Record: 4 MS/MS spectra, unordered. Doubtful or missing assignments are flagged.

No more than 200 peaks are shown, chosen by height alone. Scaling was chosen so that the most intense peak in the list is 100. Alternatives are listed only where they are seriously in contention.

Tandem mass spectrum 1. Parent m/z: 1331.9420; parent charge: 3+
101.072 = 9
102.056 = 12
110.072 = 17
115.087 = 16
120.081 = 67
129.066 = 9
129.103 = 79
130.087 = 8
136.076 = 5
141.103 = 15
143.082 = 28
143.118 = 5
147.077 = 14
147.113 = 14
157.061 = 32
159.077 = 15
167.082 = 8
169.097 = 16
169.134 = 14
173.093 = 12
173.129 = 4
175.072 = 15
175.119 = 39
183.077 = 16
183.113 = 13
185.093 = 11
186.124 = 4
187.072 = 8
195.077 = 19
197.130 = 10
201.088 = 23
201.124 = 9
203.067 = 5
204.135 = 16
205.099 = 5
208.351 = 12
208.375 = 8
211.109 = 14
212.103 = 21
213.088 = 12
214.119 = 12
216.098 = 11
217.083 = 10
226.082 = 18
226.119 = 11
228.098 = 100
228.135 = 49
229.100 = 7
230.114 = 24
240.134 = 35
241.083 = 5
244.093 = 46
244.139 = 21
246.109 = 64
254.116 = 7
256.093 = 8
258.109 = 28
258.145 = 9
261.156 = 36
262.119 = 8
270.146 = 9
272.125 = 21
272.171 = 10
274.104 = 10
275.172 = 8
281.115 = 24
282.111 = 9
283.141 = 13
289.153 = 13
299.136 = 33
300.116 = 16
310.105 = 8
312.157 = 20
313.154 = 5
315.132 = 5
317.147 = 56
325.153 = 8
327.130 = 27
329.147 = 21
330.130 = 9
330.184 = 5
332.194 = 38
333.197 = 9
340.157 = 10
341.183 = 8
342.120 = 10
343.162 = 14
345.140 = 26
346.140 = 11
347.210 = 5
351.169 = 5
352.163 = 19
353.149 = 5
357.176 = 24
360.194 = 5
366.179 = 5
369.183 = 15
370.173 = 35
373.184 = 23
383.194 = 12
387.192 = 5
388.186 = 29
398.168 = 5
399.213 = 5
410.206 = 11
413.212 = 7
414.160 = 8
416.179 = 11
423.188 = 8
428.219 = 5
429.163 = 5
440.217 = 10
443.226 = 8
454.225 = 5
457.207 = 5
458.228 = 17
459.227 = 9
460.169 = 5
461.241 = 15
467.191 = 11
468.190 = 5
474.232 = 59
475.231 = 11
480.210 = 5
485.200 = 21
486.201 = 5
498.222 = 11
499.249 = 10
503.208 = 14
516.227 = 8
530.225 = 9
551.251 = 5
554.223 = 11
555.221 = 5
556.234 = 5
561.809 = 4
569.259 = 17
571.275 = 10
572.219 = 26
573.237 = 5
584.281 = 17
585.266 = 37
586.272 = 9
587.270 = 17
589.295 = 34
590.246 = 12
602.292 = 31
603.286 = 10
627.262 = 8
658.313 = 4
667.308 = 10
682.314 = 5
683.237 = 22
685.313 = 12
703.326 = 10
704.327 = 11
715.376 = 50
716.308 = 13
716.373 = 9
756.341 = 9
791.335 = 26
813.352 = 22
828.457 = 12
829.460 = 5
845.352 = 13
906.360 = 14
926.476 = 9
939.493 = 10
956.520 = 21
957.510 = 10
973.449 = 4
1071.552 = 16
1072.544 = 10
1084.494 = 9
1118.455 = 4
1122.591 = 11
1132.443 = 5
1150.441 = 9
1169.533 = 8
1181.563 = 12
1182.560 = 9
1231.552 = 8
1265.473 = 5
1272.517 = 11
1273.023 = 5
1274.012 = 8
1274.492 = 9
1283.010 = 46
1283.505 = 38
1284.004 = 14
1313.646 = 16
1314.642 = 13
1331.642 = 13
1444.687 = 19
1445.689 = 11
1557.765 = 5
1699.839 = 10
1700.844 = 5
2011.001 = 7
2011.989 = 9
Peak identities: 175.119 y(1), 342.120 y(2), 572.219 y(4), 813.352 y(6), 1169.533 y(9), 585.266 y(9) 2+, 175.072 b(2), 246.109 b(3), 317.147 b(4), 388.186 b(5), 503.208 b(6), 590.246 b(7), 703.326 b(8), 244.139 y(2)-H3PO4, 373.184 y(3)-H3PO4, 474.232 y(4)-H3PO4, 602.292 y(5)-H3PO4, 683.237 y(5)-NH3, 715.376 y(6)-H3PO4, 398.168 y(6)-H2O 2+, 828.457 y(7)-H3PO4, 956.520 y(8)-H3PO4, 1071.552 y(9)-H3PO4, 1313.646 y(11)-H3PO4, 1444.687 y(12)-H3PO4, 1557.765 y(13)-H3PO4, 1699.839 y(15)-H3PO4, 2011.001 y(18)-H3PO4, 157.061 b(2)-H2O, 228.098 b(3)-H2O, 299.136 b(4)-H2O, 370.173 b(5)-H2O, 485.200 b(6)-H2O, 685.313 b(8)-H2O, 147.077 a(2), 289.153 a(4), 212.103 internal SAA-H2O, 214.119 internal AAA, 230.114 internal SAA, 256.093 internal ADS-H2O, 258.109 internal AAD, 274.104 internal ADS, 312.157 internal DPV, 329.147 internal AAAD, 345.140 internal AADS, 357.176 internal DQI, 366.179 internal HLD, 383.194 internal PVDA, 387.192 internal ADSI, 443.226 internal NINT, 101.072 immonium Q, 102.056 immonium E, 110.072 immonium H, 229.100 b(3)-H2O iso1, 346.140 internal AADS iso1, 475.231 y(4)-H3PO4 iso1, 486.201 b(6)-H2O iso1, 704.327 b(8) iso1, 716.373 y(6)-H3PO4 iso1, 829.460 y(7)-H3PO4 iso1, 1314.642 y(11)-H3PO4 iso1, 1445.689 y(12)-H3PO4 iso1, 1700.844 y(15)-H3PO4 iso1, 2011.989 y(18)-H3PO4 iso1
Peptide: SSAAADSIAN[Deamidated]SNINTTHLDPVDAAIMNQDQIIQTES[Phospho]R picked at isotope +1
Estimated confidence: very low
Other contenders: SSAAADSIANSNIN[Deamidated]TTHLDPVDAAIMNQDQIIQTES[Phospho]R picked at isotope +1, very low; SSAAADSIANSN[Deamidated]INTTHLDPVDAAIMNQDQIIQTES[Phospho]R picked at isotope +1, very low; SSAAADSIANSNINTTHLDPVDAAIMNQDQIIQTES[Phospho]R picked at isotope +2, very low
Precursor neutral mass: 3992.804 Da (M+1 peak)

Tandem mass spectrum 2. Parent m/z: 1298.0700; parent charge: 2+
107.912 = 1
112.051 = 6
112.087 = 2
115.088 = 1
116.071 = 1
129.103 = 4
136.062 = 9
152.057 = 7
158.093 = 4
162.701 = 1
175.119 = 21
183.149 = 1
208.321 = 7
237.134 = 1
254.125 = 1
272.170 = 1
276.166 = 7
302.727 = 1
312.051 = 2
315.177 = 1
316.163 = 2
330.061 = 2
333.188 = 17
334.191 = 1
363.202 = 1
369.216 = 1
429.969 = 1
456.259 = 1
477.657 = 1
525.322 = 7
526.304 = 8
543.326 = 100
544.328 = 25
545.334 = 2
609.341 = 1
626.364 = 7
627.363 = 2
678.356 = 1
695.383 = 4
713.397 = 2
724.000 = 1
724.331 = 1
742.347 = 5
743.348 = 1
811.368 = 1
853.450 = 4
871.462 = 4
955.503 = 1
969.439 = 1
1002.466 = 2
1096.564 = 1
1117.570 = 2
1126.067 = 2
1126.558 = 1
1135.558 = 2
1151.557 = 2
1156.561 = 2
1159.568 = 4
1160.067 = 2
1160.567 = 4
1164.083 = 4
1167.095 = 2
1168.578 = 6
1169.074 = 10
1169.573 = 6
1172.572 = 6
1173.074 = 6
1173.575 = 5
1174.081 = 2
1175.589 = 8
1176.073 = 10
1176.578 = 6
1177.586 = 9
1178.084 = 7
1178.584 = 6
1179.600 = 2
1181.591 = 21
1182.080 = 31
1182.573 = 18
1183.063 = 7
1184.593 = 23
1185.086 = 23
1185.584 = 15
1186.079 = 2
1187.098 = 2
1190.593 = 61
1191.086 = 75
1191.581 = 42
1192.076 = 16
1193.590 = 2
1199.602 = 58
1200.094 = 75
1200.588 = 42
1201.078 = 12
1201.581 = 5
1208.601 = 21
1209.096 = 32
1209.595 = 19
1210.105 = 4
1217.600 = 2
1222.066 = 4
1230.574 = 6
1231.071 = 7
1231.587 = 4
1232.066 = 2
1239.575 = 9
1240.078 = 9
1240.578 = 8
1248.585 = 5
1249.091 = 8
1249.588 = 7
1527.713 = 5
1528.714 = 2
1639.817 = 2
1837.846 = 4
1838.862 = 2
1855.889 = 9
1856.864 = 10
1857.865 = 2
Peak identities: 175.119 y(1), 276.166 y(2), 333.188 y(3), 543.326 y(5), 724.331 y(6), 811.368 y(7), 969.439 y(9), 742.347 b(7), 1002.466 b(9), 158.093 y(1)-NH3, 315.177 y(3)-H2O, 316.163 y(3)-NH3, 626.364 y(6)-H3PO4, 713.397 y(7)-H3PO4, 871.462 y(9)-H3PO4, 1527.713 b(15)-H3PO4, 1248.585 precursor-H3PO4 2+, 369.216 internal PIGT, 112.087 immonium R-NH3, 334.191 y(3) iso1, 544.328 y(5) iso1, 545.334 y(5) iso2, 627.363 y(6)-H3PO4 iso1, 743.348 b(7) iso1, 1249.091 precursor-H3PO4 2+ iso1, 1249.588 precursor-H3PO4 2+ iso2, 1528.714 b(15)-H3PO4 iso1
Peptide: ENTSGPRPYAQTGVS[Phospho]GTST[Phospho]PIGTR picked at isotope +1
Estimated confidence: low
Other contenders: ENTSGPRPYAQT[Phospho]GVSGTST[Phospho]PIGTR picked at isotope +1, very low
Precursor neutral mass: 2594.125 Da (M+1 peak)

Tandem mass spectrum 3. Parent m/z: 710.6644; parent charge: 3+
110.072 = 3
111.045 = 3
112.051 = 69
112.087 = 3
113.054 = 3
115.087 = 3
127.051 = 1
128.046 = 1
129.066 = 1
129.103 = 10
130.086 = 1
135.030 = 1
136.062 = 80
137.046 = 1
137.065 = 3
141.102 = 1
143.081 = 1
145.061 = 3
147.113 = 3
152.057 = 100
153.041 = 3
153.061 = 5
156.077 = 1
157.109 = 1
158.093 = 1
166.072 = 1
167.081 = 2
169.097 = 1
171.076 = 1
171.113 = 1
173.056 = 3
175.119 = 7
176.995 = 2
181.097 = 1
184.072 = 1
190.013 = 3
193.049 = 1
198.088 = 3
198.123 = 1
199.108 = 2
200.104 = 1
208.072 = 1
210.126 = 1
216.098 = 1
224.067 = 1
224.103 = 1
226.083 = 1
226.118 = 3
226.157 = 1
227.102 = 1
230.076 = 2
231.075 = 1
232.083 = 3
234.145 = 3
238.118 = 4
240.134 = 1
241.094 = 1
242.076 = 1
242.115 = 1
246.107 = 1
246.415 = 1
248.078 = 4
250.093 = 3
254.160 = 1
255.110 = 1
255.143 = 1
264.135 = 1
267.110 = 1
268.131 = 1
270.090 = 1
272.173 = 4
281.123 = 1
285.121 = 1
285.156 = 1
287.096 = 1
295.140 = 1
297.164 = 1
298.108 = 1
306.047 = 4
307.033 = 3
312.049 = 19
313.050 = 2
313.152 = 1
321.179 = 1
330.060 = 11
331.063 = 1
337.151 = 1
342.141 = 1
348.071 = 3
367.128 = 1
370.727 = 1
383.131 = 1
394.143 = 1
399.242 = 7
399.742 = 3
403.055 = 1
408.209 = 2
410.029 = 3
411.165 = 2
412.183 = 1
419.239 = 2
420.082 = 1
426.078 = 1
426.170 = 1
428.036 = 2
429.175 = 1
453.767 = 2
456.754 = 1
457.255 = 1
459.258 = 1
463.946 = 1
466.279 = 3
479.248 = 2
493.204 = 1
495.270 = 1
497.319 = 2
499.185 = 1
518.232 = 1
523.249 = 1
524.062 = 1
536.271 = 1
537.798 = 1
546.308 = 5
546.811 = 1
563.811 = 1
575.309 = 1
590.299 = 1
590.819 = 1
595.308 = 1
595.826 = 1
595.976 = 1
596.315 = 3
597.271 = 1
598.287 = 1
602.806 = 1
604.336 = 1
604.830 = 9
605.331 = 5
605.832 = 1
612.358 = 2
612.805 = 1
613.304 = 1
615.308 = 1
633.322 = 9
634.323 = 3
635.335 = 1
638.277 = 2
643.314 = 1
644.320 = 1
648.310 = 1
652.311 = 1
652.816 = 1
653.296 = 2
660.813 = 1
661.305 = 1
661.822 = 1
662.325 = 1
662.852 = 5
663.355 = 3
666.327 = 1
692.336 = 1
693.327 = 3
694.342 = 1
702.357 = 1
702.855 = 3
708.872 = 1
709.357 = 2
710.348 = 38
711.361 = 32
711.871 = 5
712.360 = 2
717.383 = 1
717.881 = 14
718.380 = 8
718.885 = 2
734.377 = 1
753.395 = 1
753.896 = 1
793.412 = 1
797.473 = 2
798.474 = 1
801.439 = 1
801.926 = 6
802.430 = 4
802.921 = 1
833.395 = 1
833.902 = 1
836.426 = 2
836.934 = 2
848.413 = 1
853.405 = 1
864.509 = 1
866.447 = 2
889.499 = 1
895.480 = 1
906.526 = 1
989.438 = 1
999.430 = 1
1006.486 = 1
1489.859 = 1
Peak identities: 175.119 y(1), 272.173 y(2), 497.319 y(4), 370.727 y(6) 2+, 797.473 y(7), 399.242 y(7) 2+, 456.754 y(8) 2+, 604.830 y(11) 2+, 717.881 y(13) 2+, 753.395 y(14) 2+, 801.926 y(15) 2+, 145.061 b(2), 246.107 b(3), 157.109 y(1)-H2O, 158.093 y(1)-NH3, 254.160 y(2)-H2O, 255.143 y(2)-NH3, 895.480 y(8)-NH3, 595.826 y(11)-H2O 2+, 596.315 y(11)-NH3 2+, 708.872 y(13)-H2O 2+, 793.412 y(15)-NH3 2+, 836.426 y(16)-H3PO4 2+, 127.051 b(2)-H2O, 342.141 b(4)-H2O, 429.175 b(5)-H3PO4, 597.271 b(7)-H3PO4, 112.087 immonium R-NH3, 399.742 y(7) 2+ iso1, 457.255 y(8) 2+ iso1, 605.331 y(11) 2+ iso1, 605.832 y(11) 2+ iso2, 718.380 y(13) 2+ iso1, 718.885 y(13) 2+ iso2, 753.896 y(14) 2+ iso1, 798.474 y(7) iso1, 802.430 y(15) 2+ iso1, 836.934 y(16)-H3PO4 2+ iso1
Peptide: SGTNS[Phospho]PAPEPQAN[Deamidated]GSRPKPR picked at isotope +1
Estimated confidence: low
Precursor neutral mass: 2128.971 Da (M+1 peak)

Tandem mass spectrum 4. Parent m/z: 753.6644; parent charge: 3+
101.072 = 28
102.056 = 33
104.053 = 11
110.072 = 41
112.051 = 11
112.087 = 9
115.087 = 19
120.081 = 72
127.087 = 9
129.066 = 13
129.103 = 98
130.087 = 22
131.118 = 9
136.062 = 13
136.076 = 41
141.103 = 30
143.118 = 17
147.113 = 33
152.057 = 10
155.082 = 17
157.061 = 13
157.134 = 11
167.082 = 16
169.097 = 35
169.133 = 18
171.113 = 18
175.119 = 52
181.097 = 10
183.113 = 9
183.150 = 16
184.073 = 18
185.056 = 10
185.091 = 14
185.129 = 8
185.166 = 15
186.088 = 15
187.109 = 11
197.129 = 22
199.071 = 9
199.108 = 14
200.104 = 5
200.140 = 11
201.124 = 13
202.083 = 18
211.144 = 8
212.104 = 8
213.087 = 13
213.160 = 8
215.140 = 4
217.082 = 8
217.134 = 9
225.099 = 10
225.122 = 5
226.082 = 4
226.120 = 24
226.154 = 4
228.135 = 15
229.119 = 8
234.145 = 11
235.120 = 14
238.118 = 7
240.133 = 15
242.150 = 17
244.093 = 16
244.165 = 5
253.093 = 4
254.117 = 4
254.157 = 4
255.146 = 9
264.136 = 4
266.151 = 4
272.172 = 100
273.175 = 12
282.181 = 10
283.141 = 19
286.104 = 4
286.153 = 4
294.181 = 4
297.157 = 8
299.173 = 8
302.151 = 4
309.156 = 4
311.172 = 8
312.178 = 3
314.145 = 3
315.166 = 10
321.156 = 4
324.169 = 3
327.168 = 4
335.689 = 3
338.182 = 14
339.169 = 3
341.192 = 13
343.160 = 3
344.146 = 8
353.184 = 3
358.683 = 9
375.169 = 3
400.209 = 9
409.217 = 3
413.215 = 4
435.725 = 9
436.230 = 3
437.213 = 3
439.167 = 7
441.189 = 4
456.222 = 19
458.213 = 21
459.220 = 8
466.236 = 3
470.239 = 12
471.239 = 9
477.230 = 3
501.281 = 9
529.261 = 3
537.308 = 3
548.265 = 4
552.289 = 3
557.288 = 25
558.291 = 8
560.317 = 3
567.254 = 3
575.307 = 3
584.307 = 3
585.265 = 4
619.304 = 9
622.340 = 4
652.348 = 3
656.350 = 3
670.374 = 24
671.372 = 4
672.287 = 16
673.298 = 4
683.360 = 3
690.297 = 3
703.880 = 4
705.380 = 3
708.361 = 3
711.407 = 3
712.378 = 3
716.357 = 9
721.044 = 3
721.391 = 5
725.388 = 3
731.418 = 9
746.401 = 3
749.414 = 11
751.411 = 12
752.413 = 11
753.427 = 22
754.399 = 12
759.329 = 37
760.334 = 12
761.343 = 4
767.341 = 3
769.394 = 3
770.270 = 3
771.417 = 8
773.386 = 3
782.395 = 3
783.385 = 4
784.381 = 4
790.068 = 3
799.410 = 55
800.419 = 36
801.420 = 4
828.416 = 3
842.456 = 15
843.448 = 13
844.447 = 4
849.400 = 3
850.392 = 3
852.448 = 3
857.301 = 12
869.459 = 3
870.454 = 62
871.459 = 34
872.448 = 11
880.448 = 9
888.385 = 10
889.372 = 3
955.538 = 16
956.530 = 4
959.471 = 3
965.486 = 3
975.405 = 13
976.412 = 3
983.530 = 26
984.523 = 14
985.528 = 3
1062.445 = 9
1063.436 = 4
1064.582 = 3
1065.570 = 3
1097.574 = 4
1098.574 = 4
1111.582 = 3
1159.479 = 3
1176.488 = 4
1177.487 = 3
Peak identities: 175.119 y(1), 272.172 y(2), 439.167 y(3), 770.270 y(6), 857.301 y(7), 458.213 b(3), 557.288 b(4), 670.374 b(5), 335.689 b(5) 2+, 799.410 b(6), 400.209 b(6) 2+, 870.454 b(7), 435.725 b(7) 2+, 983.530 b(8), 1097.574 b(9), 255.146 y(2)-NH3, 341.192 y(3)-H3PO4, 456.222 y(4)-H3PO4, 585.265 y(5)-H3PO4, 672.287 y(6)-H3PO4, 759.329 y(7)-H3PO4, 888.385 y(8)-H3PO4, 975.405 y(9)-H3PO4, 1062.445 y(10)-H3PO4, 1176.488 y(11)-H3PO4, 441.189 b(3)-NH3, 652.348 b(5)-H2O, 327.168 b(5)-NH3 2+, 782.395 b(6)-NH3, 852.448 b(7)-H2O, 771.417 a(6), 842.456 a(7), 955.538 a(8), 297.157 internal LNS-H2O, 299.173 internal ALN, 315.166 internal LNS, 102.056 immonium E, 112.087 immonium R-NH3, 273.175 y(2) iso1, 436.230 b(7) 2+ iso1, 459.220 b(3) iso1, 558.291 b(4) iso1, 671.372 b(5) iso1, 760.334 y(7)-H3PO4 iso1, 761.343 y(7)-H3PO4 iso2, 800.419 b(6) iso1, 801.420 b(6) iso2, 871.459 b(7) iso1, 976.412 y(9)-H3PO4 iso1, 1098.574 b(9) iso1, 1177.487 y(11)-H3PO4 iso1
Peptide: RWDVLEALNSSESSEDS[Phospho]PR picked at isotope +2
Estimated confidence: high
Precursor neutral mass: 2257.971 Da (M+2 peak)

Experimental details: This one is from Neurospora crassa. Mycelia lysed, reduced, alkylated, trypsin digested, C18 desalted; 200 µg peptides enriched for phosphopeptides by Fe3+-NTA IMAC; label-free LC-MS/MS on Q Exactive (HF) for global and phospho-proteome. Conditions of this sample: strain: FGSC 2489; genotype: wild type; medium: Vogel's salts, pre-grown on 2% sucrose; treatment: D-glucose; dose: 2 mM; time: 2 minute; extract: IMAC phosphopeptide enrichment. The proteins were cleaved with trypsin.